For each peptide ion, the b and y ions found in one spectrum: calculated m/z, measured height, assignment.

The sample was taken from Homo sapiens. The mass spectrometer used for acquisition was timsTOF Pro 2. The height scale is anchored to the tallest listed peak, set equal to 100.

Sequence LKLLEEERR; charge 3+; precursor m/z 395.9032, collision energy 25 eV
[230.635]=19 = y3^2
[242.186]=14 = b2
[295.156]=18 = y4^2
[331.220]=39 = y2
[355.270]=8 = b3
[359.678]=8 = y5^2
[416.220]=44 = y6^2
[472.762]=100 = y7^2
[536.809]=37 = y8^2
[589.305]=21 = y4
[718.348]=20 = y5
[831.432]=13 = y6
[944.516]=17 = y7

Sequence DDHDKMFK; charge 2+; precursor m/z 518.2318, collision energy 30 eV
[294.181]=8 = y2
[368.120]=49 = b3
[483.147]=100 = b4
[553.317]=47 = y4
[611.242]=92 = b5
[668.344]=37 = y5
[742.282]=7 = b6
[805.403]=15 = y6

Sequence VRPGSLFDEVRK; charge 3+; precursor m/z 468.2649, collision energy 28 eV
[303.214]=45 = y2
[323.680]=63 = y5^2
[410.251]=70 = b4
[497.272]=51 = y8^2
[497.283]=59 = b5
[531.325]=35 = y4
[574.309]=83 = y10^2
[610.367]=99 = b6
[646.352]=100 = y5
[793.420]=76 = y6
[906.504]=31 = y7

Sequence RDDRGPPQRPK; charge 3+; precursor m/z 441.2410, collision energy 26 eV
[272.135]=100 = b2
[300.646]=38 = b5^2
[349.172]=53 = b6^2
[361.719]=31 = y6^2
[387.162]=52 = b3
[390.230]=33 = y7^2
[397.699]=40 = b7^2
[400.267]=43 = y3
[461.728]=43 = b8^2
[468.280]=24 = y8^2
[525.794]=66 = y9^2
[528.325]=13 = y4
[539.779]=35 = b9^2
[583.307]=23 = y10^2
[588.305]=12 = b10^2
[600.285]=11 = b5
[625.378]=84 = y5
[722.431]=33 = y6
[779.452]=32 = y7

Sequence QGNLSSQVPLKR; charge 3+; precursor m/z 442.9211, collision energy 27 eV
[257.179]=6 = y4^2
[300.130]=3 = b3
[303.214]=11 = y2
[413.214]=7 = b4
[414.259]=8 = y7^2
[416.298]=16 = y3
[457.775]=23 = y8^2
[500.246]=7 = b5
[513.351]=100 = y4
[514.317]=21 = y9^2
[587.278]=12 = b6
[612.419]=19 = y5
[715.337]=11 = b7
[740.478]=6 = y6
[827.510]=16 = y7
[914.542]=10 = y8

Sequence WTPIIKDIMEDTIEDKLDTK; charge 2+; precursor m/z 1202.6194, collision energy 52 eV
[604.366]=90 = y5
[611.355]=71 = b5
[854.477]=40 = b7
[967.561]=67 = b8
[1062.568]=100 = y9
[1306.637]=40 = y11